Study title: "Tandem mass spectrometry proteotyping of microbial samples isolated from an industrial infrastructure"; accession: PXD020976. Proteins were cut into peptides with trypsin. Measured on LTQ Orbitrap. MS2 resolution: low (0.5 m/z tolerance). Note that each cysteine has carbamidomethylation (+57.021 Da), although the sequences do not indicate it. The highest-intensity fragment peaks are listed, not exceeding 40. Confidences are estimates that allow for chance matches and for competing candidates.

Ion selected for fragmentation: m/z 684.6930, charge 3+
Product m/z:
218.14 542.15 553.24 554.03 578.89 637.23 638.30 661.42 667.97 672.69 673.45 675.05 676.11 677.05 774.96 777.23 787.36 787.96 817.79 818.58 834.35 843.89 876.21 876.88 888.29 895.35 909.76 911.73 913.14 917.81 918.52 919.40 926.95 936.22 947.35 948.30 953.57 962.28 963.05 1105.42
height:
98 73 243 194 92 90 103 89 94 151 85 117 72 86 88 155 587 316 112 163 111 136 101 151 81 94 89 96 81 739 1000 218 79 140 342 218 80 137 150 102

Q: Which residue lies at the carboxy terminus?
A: Lysine, i.e. K.

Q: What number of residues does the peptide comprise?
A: Residues: 19.

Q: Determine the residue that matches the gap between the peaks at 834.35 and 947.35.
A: Peak-to-peak difference 113.00; matches leucine or isoleucine (L/I), residue mass 113.08.

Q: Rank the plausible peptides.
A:
1. KAGEDFEGIPIYATVKDAK: 0.99

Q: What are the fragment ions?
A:
| m/z | ion |
|---|---|
| 917.81 | b17++ |
| 787.36 | b15-H2O++ |
| 947.35 | b9 |
| 553.24 | y10++ |
| 948.30 | b9 M+1 |
| 777.23 | b7 |
| 962.28 | y18++ |
| 834.35 | b8 |
| 638.30 | y12++ |
| 1105.42 | y10 |
| 218.14 | y2 |
| 895.35 | y8 |
| 661.42 | y6 |
| 926.95 | y17++ |
| 542.15 | y5-H2O |